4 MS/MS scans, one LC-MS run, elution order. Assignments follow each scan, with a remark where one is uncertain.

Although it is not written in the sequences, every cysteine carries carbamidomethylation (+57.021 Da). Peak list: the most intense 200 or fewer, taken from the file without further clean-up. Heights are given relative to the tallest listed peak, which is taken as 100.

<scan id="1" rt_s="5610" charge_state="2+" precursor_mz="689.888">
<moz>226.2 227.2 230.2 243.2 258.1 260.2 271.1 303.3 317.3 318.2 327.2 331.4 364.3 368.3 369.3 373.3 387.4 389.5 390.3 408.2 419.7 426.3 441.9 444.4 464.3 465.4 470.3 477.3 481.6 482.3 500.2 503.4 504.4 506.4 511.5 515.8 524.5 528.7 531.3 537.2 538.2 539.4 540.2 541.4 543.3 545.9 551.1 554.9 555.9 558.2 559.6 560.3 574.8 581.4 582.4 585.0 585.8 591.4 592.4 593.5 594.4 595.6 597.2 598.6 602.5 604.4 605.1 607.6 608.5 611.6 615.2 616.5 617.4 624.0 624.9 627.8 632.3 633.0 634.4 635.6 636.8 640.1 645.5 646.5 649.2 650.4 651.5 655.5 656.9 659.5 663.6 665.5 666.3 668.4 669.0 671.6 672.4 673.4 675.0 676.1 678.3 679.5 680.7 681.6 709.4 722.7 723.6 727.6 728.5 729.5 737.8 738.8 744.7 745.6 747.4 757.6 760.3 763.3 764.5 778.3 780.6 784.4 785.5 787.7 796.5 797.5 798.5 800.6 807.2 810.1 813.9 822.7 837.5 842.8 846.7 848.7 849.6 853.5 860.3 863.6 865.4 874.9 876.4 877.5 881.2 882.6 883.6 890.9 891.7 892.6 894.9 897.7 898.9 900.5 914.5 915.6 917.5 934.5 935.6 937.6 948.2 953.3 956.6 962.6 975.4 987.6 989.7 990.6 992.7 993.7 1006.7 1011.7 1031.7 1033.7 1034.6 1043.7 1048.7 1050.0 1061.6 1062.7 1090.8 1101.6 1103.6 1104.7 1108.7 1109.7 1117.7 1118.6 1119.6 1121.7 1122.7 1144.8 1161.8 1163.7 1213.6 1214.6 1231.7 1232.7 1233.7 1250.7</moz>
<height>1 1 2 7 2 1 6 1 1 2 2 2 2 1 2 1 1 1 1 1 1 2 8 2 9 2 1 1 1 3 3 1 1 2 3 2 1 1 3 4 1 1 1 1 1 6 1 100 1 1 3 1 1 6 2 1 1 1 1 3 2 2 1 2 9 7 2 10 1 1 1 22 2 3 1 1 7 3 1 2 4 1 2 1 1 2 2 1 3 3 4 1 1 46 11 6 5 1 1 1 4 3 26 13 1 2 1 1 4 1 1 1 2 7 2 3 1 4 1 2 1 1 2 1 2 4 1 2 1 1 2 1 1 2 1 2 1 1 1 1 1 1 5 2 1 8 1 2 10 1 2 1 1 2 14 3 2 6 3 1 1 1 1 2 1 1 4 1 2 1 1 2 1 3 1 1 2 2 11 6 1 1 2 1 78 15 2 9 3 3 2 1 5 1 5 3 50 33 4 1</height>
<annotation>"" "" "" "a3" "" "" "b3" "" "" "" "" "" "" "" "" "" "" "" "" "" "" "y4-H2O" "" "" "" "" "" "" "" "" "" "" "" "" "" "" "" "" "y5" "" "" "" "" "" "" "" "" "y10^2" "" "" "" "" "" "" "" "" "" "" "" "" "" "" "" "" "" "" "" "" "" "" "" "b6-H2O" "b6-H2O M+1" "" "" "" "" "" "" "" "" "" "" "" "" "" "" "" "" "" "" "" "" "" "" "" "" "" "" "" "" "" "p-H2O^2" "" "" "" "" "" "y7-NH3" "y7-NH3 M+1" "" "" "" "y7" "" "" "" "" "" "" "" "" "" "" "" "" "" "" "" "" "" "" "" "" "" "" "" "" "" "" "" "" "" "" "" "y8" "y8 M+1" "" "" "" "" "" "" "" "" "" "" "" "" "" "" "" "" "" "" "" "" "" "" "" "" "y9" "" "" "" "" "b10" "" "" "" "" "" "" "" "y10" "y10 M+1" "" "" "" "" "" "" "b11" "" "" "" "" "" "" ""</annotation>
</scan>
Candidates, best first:
- (carb)-GAVPEHLTSLIAK (confidence 75%)

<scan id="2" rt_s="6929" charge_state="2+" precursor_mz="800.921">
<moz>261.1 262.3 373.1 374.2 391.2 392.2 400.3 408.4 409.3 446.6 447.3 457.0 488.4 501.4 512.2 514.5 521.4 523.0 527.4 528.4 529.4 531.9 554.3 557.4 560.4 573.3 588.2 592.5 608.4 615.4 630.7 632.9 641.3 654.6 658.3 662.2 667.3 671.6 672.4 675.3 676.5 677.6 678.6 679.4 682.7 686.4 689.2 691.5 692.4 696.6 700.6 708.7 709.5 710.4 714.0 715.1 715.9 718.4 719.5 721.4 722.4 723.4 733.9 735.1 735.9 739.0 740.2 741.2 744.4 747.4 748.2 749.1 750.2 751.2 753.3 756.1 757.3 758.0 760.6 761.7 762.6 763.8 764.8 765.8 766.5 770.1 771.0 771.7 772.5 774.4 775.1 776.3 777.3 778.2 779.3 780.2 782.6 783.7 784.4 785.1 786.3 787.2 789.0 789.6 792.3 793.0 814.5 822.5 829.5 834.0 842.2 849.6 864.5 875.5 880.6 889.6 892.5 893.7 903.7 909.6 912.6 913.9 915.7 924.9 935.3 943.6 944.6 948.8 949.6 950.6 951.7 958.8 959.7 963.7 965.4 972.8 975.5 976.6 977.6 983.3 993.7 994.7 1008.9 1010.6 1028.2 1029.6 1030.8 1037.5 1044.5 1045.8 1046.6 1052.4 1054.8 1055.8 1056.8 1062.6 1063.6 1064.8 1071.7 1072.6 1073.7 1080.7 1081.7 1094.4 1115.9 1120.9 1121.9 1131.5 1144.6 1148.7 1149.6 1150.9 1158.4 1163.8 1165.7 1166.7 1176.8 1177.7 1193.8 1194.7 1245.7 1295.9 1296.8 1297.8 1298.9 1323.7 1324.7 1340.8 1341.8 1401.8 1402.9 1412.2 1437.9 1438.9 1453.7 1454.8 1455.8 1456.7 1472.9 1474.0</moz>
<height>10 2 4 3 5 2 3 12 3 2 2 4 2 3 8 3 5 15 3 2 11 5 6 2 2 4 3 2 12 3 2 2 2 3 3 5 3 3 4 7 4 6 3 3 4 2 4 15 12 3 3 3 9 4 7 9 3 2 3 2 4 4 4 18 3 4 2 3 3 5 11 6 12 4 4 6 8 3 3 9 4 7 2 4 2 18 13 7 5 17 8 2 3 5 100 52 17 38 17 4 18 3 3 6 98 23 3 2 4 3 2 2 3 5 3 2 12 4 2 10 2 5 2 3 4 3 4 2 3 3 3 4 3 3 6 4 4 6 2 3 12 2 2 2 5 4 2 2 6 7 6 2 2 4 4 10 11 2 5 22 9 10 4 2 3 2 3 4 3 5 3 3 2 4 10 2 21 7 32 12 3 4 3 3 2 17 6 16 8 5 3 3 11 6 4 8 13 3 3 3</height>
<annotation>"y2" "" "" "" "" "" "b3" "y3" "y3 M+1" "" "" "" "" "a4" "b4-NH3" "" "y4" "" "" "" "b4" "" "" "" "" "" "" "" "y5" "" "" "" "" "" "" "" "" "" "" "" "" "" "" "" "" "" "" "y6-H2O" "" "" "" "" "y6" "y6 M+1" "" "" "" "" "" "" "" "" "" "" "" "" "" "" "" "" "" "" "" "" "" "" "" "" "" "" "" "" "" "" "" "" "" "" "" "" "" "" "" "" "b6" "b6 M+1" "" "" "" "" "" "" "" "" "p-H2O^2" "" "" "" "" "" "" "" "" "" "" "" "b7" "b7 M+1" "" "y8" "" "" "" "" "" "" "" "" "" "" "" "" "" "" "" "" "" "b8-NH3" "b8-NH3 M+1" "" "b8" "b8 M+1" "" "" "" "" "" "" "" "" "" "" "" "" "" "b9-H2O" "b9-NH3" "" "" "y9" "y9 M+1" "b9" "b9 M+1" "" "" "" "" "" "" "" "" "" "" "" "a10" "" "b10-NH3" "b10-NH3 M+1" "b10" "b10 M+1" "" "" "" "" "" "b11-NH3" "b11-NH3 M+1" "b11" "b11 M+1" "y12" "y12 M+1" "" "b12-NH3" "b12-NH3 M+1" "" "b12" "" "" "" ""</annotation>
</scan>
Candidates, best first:
- (carb)-RSIEYSLTSIFNK (confidence 85%)
PTMs: carbamylation on the N-terminus
Calculated mass: 1599.8257 Da

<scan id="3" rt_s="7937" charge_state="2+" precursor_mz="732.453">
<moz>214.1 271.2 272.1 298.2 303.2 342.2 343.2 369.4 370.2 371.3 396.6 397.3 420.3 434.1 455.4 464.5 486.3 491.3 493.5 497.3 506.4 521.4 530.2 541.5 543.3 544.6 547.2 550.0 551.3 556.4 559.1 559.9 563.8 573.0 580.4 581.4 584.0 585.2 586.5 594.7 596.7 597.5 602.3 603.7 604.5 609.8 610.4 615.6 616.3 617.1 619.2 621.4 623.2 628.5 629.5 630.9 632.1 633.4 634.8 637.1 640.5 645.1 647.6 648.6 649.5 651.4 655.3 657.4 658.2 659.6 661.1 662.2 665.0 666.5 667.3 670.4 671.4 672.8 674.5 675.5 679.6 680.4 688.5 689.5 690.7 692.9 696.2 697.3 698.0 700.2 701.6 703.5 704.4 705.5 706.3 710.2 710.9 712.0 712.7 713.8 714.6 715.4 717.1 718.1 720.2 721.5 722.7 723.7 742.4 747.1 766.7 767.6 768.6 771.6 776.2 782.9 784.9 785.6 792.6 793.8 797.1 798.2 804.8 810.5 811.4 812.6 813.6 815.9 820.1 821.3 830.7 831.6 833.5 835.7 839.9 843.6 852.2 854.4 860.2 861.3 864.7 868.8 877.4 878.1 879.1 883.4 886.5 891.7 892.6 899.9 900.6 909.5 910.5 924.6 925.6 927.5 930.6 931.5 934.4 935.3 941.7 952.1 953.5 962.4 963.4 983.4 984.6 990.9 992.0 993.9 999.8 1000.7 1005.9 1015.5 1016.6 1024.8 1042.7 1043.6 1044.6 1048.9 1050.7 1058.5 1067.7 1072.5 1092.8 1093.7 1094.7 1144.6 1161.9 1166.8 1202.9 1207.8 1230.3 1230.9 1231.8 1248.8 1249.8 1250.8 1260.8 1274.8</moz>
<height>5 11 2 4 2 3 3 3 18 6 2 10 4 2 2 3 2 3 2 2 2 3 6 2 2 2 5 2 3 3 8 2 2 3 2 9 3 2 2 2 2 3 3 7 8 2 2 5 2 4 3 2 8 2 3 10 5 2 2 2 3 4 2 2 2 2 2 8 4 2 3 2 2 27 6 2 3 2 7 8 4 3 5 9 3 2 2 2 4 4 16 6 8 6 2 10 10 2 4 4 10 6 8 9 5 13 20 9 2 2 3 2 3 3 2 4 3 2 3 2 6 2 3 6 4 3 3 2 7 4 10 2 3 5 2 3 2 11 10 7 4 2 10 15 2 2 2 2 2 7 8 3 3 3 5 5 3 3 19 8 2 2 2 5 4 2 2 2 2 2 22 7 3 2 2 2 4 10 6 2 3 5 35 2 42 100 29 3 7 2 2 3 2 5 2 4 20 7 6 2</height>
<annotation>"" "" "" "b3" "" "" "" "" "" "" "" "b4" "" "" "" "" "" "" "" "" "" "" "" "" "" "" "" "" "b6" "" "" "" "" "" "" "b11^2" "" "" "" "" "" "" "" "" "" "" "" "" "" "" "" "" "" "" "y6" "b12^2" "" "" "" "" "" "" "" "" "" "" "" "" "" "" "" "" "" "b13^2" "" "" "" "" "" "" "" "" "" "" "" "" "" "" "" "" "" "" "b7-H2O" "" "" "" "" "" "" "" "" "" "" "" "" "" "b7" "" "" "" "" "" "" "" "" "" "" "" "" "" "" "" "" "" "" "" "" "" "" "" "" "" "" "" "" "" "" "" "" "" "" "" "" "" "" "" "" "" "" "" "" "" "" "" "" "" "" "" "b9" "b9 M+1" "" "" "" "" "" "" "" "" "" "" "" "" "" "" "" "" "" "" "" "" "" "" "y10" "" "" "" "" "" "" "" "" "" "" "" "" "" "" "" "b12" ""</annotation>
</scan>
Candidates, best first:
- IIAVPGK(carb)LVNIVAN (confidence 50%)

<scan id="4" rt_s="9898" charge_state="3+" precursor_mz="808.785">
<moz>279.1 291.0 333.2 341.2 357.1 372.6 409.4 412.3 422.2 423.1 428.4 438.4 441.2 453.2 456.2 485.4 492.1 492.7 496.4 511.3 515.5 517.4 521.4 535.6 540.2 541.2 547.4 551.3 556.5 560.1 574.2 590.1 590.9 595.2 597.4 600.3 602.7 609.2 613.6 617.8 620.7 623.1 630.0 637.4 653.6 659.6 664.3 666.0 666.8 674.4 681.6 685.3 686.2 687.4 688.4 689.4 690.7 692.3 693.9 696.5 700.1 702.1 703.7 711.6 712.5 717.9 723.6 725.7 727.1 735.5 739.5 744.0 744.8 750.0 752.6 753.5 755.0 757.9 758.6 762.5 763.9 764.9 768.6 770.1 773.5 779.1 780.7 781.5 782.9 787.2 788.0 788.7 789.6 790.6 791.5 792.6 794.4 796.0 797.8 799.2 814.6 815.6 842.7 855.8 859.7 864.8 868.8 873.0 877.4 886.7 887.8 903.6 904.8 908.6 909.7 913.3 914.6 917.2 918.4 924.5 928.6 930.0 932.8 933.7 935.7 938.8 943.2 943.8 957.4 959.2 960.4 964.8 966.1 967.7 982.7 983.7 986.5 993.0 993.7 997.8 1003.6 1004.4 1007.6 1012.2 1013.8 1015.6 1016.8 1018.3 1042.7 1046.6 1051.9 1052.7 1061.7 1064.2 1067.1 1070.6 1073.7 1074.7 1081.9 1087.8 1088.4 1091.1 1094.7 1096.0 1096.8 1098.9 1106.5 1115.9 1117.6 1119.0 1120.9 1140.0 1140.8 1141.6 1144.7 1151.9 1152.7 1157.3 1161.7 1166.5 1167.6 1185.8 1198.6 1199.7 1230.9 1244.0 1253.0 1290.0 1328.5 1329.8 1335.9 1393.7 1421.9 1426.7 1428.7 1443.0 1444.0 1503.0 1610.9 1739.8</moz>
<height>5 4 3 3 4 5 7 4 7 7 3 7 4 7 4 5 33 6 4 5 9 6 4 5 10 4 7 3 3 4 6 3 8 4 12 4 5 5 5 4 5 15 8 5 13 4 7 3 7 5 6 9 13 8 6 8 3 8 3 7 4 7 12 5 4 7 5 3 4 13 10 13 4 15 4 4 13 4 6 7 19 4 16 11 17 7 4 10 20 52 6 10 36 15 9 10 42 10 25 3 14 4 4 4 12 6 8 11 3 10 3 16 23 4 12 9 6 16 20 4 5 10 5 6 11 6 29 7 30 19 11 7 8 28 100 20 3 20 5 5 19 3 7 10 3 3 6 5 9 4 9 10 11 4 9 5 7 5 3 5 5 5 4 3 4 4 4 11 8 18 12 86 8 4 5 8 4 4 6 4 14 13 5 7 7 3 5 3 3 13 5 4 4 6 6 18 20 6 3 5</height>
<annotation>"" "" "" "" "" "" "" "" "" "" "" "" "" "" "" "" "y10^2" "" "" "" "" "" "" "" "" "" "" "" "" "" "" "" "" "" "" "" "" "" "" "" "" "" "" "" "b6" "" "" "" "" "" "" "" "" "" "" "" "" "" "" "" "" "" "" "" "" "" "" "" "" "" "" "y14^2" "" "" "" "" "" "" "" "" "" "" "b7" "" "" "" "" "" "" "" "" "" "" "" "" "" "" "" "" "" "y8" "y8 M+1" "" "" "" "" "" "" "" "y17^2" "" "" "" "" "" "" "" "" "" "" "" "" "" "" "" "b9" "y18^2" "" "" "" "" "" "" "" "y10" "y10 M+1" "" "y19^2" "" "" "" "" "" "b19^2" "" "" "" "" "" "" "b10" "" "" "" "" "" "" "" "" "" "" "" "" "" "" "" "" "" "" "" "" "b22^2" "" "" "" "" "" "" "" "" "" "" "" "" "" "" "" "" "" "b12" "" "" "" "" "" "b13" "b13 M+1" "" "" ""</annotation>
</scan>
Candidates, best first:
- (carb)-GVQLVLDAVLDYLPAPTDVAAIK (confidence 80%)

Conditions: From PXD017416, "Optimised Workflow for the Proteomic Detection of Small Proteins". This sample is of Bacillus subtilis subsp. subtilis str. 168 origin. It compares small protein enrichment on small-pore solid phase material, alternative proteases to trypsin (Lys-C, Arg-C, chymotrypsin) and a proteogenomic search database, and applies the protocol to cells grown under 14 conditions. The sample: strain: 168 trp+; material: cells; extract: Lys-C digest; method: LTQ Orbitrap Elite, CID. Proteolysis was carried out with trypsin. The spectra were recorded with CID fragmentation. Low-resolution MS/MS; allow 0.5 m/z on fragment masses.